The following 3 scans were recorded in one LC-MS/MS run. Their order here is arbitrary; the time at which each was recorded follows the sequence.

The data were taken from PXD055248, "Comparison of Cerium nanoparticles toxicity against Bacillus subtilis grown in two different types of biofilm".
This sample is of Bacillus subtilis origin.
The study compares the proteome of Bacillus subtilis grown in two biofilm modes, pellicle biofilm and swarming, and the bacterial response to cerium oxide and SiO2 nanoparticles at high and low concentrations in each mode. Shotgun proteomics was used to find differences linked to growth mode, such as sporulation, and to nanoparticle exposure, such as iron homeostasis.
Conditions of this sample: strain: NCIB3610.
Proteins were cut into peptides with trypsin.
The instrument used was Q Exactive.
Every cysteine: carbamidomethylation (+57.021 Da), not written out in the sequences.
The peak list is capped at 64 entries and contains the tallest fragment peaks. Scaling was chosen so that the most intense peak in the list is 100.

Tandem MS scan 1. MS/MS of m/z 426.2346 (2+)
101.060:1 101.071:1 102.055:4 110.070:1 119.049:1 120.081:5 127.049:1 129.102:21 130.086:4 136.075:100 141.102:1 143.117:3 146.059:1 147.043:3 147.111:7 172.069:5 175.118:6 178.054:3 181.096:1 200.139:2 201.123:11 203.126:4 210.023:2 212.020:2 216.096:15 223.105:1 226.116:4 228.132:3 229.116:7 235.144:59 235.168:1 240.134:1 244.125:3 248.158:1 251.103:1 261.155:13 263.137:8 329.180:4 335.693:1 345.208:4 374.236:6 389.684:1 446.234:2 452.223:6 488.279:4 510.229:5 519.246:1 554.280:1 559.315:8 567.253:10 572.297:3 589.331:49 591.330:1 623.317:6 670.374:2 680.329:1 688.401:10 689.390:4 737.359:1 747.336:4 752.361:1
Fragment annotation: y1 at 147.111 | y2 at 261.155 | y3 at 374.236 | y4 at 488.279 | y5 at 589.331 | y6 at 688.401 | b2 at 263.137 | y1-H2O at 129.102 | y1-NH3 at 130.086 | y2-NH3 at 244.125 | y5-NH3 at 572.297 | y6-H2O at 670.374 | y6-H2O++ at 335.693 | a2 at 235.144 | internal NL-CO at 200.139 | internal VT at 201.123 | internal TN at 216.096 | internal NL at 228.132 | internal TNL at 329.180 | imm. Y at 136.075
Match: YVTNLNK
Reliability: secure
tR = 12.1 min

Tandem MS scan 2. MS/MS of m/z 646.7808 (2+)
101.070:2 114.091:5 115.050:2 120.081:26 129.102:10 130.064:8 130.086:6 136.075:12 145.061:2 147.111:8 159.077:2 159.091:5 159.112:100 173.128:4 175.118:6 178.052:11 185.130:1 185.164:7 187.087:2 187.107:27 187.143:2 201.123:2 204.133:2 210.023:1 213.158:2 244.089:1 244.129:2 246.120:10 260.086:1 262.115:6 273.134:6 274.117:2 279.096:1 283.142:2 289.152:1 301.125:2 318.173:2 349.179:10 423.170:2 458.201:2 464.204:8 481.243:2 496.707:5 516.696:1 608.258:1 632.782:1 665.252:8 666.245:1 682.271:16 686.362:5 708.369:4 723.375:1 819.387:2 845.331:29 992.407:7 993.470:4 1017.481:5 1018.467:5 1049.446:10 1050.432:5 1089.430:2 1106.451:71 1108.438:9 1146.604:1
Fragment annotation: y1 at 175.118 | y3 at 349.179 | y4 at 464.204 | y5 at 682.271 | y6 at 845.331 | y6++ at 423.170 | y7 at 992.407 | y7++ at 496.707 | y8 at 1049.446 | y9 at 1106.451 | b2 at 187.107 | b3 at 244.129 | y5-NH3 at 665.252 | y8-NH3++ at 516.696 | y9-NH3 at 1089.430 | b4-H2O at 283.142 | a2 at 159.112 | internal GG at 115.050 | internal GGF at 262.115 | imm. F at 120.081 | imm. Y at 136.075 | imm. W at 159.091
Match: SVGGFYW[Dioxidation]DSSR
Reliability: probable
tR = 30.1 min

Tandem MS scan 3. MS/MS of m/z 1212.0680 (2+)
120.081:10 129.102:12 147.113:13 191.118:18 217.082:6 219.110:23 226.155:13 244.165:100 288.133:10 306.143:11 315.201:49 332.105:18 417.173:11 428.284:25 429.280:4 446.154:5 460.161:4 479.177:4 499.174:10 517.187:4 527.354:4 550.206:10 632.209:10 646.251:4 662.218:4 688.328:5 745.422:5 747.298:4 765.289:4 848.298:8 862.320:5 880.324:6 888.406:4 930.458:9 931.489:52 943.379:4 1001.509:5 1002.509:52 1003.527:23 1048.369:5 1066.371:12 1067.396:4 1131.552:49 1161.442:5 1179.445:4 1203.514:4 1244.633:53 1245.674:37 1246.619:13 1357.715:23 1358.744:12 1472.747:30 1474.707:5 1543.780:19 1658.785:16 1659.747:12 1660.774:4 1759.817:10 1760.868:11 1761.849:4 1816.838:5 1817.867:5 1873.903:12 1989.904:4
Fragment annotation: y1 at 147.113 | y2 at 244.165 | y3 at 315.201 | y4 at 428.284 | y5 at 527.354 | y6 at 745.422 | y8 at 931.489 | y9 at 1002.509 | y10 at 1131.552 | y11 at 1244.633 | y12 at 1357.715 | y13 at 1472.747 | y14 at 1543.780 | y15 at 1658.785 | y18 at 1873.903 | b2 at 219.110 | b3 at 306.143 | b5 at 550.206 | b8 at 765.289 | b9 at 880.324 | b11 at 1066.371 | y1-H2O at 129.102 | y2-H2O at 226.155 | b3-H2O at 288.133 | b4-H2O at 417.173 | b7-H2O at 646.251 | b8-H2O at 747.298 | b9-H2O at 862.320 | b11-H2O at 1048.369 | b12-H2O at 1161.442 | a2 at 191.118 | internal SE at 217.082 | internal SED at 332.105 | imm. F at 120.081
Match: AFSEDGGTDADILEAGEW[Dioxidation]VLAPK
Reliability: probable
tR = 62.5 min